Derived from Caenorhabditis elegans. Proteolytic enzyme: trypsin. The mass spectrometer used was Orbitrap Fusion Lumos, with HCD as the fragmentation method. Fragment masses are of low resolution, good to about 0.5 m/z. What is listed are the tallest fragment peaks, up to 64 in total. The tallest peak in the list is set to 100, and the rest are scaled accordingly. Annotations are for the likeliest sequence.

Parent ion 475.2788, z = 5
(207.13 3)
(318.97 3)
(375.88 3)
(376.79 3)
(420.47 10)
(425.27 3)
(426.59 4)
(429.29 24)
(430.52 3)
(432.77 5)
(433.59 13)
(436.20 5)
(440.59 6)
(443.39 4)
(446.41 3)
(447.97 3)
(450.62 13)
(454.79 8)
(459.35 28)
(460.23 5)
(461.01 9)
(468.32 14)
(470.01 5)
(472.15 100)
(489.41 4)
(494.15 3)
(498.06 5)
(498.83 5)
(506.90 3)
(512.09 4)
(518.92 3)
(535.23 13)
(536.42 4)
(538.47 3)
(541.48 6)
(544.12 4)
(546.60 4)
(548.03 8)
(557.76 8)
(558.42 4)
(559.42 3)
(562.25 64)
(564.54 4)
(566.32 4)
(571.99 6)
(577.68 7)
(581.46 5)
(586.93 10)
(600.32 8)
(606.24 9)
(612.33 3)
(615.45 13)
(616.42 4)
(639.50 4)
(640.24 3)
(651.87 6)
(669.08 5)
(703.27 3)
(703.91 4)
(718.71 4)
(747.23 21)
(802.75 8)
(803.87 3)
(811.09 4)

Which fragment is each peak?
y4 459.35
y5 558.42
y6 615.45
y8 2+ 420.47
y14 2+ 747.23
b6 639.50
b16 3+ 586.93
y4 13C 460.23
y6 13C 616.42

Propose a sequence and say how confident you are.
1. KGLRPSQIGVILRDSHGVGQVR (prob. 99%)

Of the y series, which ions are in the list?
y4, y5, y6, y8 and y14.

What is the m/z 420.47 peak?
That peak, m/z 420.47, is y8 2+: the last 8 residues (SHGVGQVR), charge 2+.

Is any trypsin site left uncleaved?
2 (after K1 and R13).